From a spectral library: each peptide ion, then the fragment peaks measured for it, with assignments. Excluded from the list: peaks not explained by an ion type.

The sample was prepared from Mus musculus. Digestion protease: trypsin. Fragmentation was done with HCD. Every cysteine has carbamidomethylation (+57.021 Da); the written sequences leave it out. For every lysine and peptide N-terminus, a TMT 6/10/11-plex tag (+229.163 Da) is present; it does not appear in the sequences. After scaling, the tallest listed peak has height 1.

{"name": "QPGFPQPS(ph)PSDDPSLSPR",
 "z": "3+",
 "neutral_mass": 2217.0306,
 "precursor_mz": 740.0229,
 "mass": [120.081, 155.081, 157.098, 167.082, 175.119, 185.093, 198.125, 226.119, 230.170, 255.146, 265.059, 272.172, 330.235, 342.178, 358.230, 359.206, 415.145, 512.306, 631.378, 656.374, 659.373, 771.396, 886.428, 973.461, 1070.512, 1236.589],
 "h": [0.274, 0.039, 0.033, 0.359, 0.325, 0.070, 0.045, 0.192, 0.322, 0.059, 0.061, 0.374, 0.118, 0.051, 0.561, 0.042, 0.039, 0.397, 0.289, 1.000, 0.500, 0.047, 0.044, 0.058, 0.131, 0.044],
 "ann": ["imm(F)", "internal PG", "internal PS-CO", "internal PS-H2O", "y1", "internal PS", "internal PQ-CO", "internal PQ", "tag ion", "y2-NH3", "internal PS(ph)", "y2", "a1", "y3-NH3", "b1", "y3", "internal PSDD", "b3", "a4", "y6", "b4", "y7", "y8", "y9", "y10", "y12-H3PO4"]}
Confidence: 0.99